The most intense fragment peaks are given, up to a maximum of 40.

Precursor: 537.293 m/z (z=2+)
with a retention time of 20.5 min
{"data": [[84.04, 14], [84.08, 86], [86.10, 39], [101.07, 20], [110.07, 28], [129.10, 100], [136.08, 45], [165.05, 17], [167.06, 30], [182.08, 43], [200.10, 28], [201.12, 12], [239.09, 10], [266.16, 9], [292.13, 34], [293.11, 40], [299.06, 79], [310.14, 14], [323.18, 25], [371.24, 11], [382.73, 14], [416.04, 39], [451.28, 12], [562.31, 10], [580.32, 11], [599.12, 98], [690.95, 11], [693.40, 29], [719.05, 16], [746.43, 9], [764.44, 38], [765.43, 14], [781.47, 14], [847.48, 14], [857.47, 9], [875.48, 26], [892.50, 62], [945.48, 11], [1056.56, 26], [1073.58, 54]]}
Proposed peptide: KGHKEIAQY [0.99]
PTMs: none
Elemental formula: C48H76N14O14
Calculated monoisotopic mass: 1072.5665 Da
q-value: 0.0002
Protein match: Protein fem-1 homolog C (FEM1C, Q96JP0)
Observed mass: 1072.571 Da
Fragment matches:
m/z 84.08: imm. K-17
m/z 892.50: b8
m/z 136.08: imm. Y
m/z 182.08: y1
m/z 293.11: y2-17
m/z 86.10: imm. L/I
m/z 764.44: b7
m/z 292.13: y2-18
m/z 693.40: b6
m/z 110.07: imm. H
m/z 875.48: b8-17
m/z 323.18: b3
m/z 101.07: imm. Q
m/z 310.14: y2
m/z 84.04: imm. E-18
m/z 382.73: b7^2
m/z 451.28: b4
m/z 945.48: y8
m/z 580.32: b5
m/z 562.31: b5-18
m/z 746.43: b7-18

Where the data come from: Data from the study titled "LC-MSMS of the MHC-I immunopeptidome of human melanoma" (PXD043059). The sample comes from Homo sapiens. Recorded for this sample: extract: MHC class I immunoprecipitated peptides. The spectra come from peptides that were not subjected to protease digestion. Acquisition instrument: orbitrap.